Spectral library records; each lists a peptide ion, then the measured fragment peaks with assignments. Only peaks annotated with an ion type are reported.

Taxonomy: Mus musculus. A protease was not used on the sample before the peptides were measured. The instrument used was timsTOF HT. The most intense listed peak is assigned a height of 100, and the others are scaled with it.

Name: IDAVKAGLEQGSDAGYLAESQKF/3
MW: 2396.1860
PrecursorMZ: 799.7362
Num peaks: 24
229.1206 18 b2
292.1265 11 int AGY
294.1778 16 y2
300.1534 18 b3
416.1742 13 int AESQ
422.2387 16 y3
509.2703 59 y4
585.3097 10 b12 2+
598.3554 10 b6
638.3168 40 y5
655.3743 13 b7
678.3462 28 b14 2+
706.8547 24 b15 2+
709.3544 100 y6
750.8498 16 y14 2+
779.8729 12 b16-NH3 2+
822.4377 67 y7
897.4984 10 b9
979.4965 14 b20-H2O 2+
1024.5094 12 y9-H2O
1042.5293 38 y9
1043.5024 11 b21-H2O 2+
1085.0370 27 y21 2+
1113.5492 17 y10
Assignment confidence: 0.99